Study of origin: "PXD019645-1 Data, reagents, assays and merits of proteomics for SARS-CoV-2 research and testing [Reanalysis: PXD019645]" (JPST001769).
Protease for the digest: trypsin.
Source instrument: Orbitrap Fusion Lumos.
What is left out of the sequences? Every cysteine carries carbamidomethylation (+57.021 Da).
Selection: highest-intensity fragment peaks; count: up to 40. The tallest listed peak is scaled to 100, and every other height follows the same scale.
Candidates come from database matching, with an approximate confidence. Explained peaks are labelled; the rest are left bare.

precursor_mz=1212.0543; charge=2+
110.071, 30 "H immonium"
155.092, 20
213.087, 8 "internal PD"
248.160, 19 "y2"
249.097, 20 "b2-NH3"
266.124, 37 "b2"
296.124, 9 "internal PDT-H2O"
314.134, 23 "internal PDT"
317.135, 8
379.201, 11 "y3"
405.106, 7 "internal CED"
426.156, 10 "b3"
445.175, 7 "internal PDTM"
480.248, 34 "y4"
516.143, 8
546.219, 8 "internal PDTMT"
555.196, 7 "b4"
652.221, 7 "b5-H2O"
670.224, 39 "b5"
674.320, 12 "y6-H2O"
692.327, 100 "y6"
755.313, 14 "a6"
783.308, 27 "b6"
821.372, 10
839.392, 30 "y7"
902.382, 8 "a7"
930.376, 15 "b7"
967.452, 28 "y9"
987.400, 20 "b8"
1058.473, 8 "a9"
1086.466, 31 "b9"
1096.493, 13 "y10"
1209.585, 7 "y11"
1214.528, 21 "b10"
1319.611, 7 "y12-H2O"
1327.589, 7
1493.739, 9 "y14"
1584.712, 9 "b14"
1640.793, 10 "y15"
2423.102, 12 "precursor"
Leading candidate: HQCEDIFGVQLEGAFPDTMTK - very high
Modifications: only the fixed ones | Formula: C105H159N27O35S2 | Calculated monoisotopic mass: 2422.0933 Da | Error: +0.3 ppm | Intensity explained: 92% | Measured neutral mass: 2422.094 Da | Residues whose order the peaks leave open: H1-Q2, G13-A14, P16-D17, T20-K21